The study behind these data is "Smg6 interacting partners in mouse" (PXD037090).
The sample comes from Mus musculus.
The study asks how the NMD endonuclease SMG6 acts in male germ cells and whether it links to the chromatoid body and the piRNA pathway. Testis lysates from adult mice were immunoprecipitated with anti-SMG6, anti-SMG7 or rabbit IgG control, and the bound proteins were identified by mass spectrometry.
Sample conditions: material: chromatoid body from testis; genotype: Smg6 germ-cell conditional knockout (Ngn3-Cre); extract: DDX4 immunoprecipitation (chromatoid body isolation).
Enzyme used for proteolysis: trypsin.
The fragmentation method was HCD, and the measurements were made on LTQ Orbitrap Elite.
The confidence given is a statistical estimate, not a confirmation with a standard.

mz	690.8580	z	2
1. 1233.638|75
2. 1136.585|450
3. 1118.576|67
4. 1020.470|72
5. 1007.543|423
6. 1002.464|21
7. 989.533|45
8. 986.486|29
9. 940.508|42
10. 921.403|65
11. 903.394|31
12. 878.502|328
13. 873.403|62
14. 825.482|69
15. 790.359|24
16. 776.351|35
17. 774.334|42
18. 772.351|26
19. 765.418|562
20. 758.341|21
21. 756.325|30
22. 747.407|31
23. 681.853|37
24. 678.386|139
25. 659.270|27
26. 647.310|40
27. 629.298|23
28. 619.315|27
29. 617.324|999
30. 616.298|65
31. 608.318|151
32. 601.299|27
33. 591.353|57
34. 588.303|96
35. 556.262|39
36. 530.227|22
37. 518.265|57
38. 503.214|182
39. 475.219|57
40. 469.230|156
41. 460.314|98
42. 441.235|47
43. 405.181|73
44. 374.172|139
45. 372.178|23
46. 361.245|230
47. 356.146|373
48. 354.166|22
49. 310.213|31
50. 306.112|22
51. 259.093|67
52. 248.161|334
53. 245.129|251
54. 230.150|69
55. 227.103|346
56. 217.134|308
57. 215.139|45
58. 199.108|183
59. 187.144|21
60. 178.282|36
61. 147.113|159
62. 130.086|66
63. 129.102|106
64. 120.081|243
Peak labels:
617.324  y11^2
765.418  y7
1136.585  y10
1007.543  y9
356.146  PEE internal
227.103  PE internal
248.161  y2
878.502  y8
217.134  a2
245.129  b2
120.081  immonium F
361.245  y3
199.108  PE-CO internal
503.214  b4
147.113  y1
469.230  PEEI internal
608.318  y11-H2O^2
374.172  b3
678.386  y6
129.102  y1-H2O
460.314  y4
588.303  a5
1233.638  y11
405.181  SSMV internal
1020.470  b9
230.150  y2-H2O
1118.576  y10-H2O
259.093  EE internal
130.086  y1-NH3
921.403  b8
616.298  b5
475.219  a4
591.353  y5
989.533  y9-H2O
215.139  LT internal
556.262  PEEIS internal
681.853  p-H2O^2
747.407  y7-H2O
903.394  b8-H2O
772.351  b7-H2O
790.359  b7
372.178  EEI internal
306.112  SSM internal
354.166  EEI-H2O internal
1002.464  b9-H2O
187.144  LT-CO internal
Shortlist:
1) FPEEISSMVLTK (99%)
Elemental formula: C62H101N13O20S
Monoisotopic mass: 1379.7007 Da
Share of listed intensity explained: 92%
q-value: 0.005
Termini: one end was not made by the enzyme